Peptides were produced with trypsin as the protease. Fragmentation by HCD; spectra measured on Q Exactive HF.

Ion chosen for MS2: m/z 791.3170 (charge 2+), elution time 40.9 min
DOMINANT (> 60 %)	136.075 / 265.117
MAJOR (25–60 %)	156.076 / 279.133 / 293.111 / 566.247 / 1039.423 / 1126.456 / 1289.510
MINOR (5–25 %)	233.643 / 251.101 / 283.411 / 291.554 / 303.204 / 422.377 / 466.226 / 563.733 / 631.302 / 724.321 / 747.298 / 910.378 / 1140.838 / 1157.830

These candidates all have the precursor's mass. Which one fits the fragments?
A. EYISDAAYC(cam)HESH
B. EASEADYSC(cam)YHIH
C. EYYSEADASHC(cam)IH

C, that is, EYYSEADASHC(cam)IH.

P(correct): 99%
Marked peaks:
156.076	y1
566.247	y4
724.321	y6
910.378	y8
1039.423	y9
1126.456	y10
563.733	y10++
1289.510	y11
293.111	b2
265.117	a2
251.101	int. YS
136.075	Y immonium